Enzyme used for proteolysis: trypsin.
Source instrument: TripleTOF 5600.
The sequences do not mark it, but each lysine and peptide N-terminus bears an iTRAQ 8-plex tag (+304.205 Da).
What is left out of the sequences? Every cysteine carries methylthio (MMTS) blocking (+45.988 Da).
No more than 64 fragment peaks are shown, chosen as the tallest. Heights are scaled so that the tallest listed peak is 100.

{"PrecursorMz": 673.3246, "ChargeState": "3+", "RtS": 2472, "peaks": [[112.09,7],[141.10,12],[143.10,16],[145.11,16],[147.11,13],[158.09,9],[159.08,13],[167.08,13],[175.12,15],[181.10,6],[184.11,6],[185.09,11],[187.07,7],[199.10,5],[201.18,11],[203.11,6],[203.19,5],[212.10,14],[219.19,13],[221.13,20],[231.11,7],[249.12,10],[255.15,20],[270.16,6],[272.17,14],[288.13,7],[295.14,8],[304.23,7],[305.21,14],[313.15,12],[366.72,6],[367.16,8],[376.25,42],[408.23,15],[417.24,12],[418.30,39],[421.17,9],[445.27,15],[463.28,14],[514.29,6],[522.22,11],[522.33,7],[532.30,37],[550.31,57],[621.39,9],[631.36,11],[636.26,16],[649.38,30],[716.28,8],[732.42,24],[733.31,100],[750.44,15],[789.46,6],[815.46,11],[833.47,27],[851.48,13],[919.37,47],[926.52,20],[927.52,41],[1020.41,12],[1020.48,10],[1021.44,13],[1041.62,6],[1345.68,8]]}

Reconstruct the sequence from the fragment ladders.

The precursor appears at m/z 673.3246 with charge 3+; its neutral mass is 2016.952 Da.

y fragments, read from the C-terminus, starting with one water and one proton (19.018):
y1 175.12: +156.10 = R
y2 272.17: +97.05 = P
y3 421.17: +149.00 = C(+45.99)
y4 522.22: +101.05 = T
y5 636.26: +114.04 = N
y6 733.31: +97.05 = P
y 919.37: +186.06 = a gap (could be W, or A + D, or E + G, in either order)
y 1020.41: +101.04 = T
Difference between MH+ and the last y ion: 997.55 = a gap, not read here

b series, N-terminal end first, starting from the mass of a proton (1.007):
b1 376.25: +375.24 = A with the terminal +304.21
b2 463.28: +87.03 = S
b3 550.31: +87.03 = S
b4 649.38: +99.07 = V
b5 750.44: +101.06 = T
b6 851.48: +101.04 = T

Between the cleavages of b 851.48 and y 1020.41, by the precursor mass: 147.08 = F

Combined: ASSVTTFT{186.06}PNTCPR. These steps give only the mass of each gap.

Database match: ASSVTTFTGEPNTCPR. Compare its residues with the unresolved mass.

GE weighs 186.064, for the gap of 186.06.
Total: 2016.955 Da calculated, 2016.952 Da from the precursor.

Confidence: near certain, 99%
Peak annotations:
ion	m/z
y6	733.31
b3	550.31
y8	919.37
b1	376.25
b3-18	532.30
b4	649.38
b6-18	833.47
b5-18	732.42
internal TF-28	221.13
y2-17	255.15
y5	636.26
b5	750.44
b2-18	445.27
y1	175.12
b2	463.28
internal PN	212.10
y2	272.17
tag ion	305.21
b6	851.48
internal PNT	313.15
y9	1020.41
y4	522.22
internal TF	249.12
y1-17	158.09
y3	421.17
a4	621.39
y6(2+)	367.16
y6-17	716.28
Imm-R-17	112.09
internal GE	187.07
a3	522.33
internal PN-28	184.11